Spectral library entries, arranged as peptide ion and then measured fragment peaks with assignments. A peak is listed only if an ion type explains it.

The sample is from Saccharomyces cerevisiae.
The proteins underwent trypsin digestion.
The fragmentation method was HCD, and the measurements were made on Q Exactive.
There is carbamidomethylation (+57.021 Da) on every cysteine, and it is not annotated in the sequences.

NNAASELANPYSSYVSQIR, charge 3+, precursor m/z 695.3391
136.075	47	Y immonium
158.092	5	y1-NH3
175.118	27	y1
212.066	8	b2-NH3
229.092	37	b2
233.128	47	int PY-CO
242.149	8	int QI
251.102	6	int YS
261.123	9	int PY
283.102	6	b3-NH3
288.202	8	y2
300.130	38	b3
348.154	17	int PYS
371.166	10	b4
503.293	30	y4
569.231	6	b6-H2O
591.302	8	y10-H2O++
602.362	38	y5
753.350	7	b8-H2O
754.332	8	b8-NH3
765.423	30	y6
852.452	41	y7
885.406	6	b9
939.488	100	y8
1102.545	19	y9
1199.602	46	y10
P(correct): 99%